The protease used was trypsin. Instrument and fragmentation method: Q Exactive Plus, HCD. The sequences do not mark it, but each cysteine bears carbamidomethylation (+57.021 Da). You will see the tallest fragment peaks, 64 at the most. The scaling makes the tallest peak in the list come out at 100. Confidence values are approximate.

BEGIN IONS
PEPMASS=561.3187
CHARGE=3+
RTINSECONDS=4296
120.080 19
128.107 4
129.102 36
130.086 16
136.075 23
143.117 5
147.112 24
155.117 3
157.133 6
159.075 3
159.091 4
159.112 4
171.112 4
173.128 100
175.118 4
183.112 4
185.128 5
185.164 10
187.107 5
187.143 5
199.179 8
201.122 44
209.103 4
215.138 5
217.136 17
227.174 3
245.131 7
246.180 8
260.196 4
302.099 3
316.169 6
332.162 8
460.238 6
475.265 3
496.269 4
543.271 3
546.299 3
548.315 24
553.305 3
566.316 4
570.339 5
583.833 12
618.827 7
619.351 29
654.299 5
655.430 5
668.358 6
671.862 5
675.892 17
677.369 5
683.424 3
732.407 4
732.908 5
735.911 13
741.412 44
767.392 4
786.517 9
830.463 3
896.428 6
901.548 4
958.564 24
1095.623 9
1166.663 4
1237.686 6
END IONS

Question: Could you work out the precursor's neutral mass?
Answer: Take the m/z, subtract 1.00728, multiply what remains by 3, and you get 1680.934 Da.

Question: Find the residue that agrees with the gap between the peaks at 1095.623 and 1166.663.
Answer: The two peaks differ by 71.040; this matches alanine (A), residue mass 71.037.

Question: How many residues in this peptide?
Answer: It contains 16 residues.

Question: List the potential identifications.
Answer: {"TVMIAAHGN(+0.98)SLRAIVK": "near certain"}

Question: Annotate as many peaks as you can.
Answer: {"147.112": "y1", "246.180": "y2", "786.517": "y7", "901.548": "y8", "958.564": "y9", "1095.623": "y10", "548.315": "y10 2+", "1166.663": "y11", "583.833": "y11 2+", "1237.686": "y12", "619.351": "y12 2+", "675.892": "y13 2+", "741.412": "y14 2+", "201.122": "b2", "332.162": "b3", "896.428": "b9", "129.102": "y1-H2O", "130.086": "y1-NH3", "732.407": "y14-H2O 2+", "732.908": "y14-NH3 2+", "183.112": "b2-H2O", "173.128": "a2", "157.133": "int. IA-CO", "185.128": "int. IA", "209.103": "int. AH", "217.136": "int. MI-CO", "245.131": "int. MI", "316.169": "int. MIA"}

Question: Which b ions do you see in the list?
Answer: b2, b3 and b9.

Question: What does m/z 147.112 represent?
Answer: That peak, m/z 147.112, is y1: the last residue (K), charge 1+.

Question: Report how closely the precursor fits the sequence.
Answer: A theoretical m/z of 561.3188 puts the error at -0.1 ppm.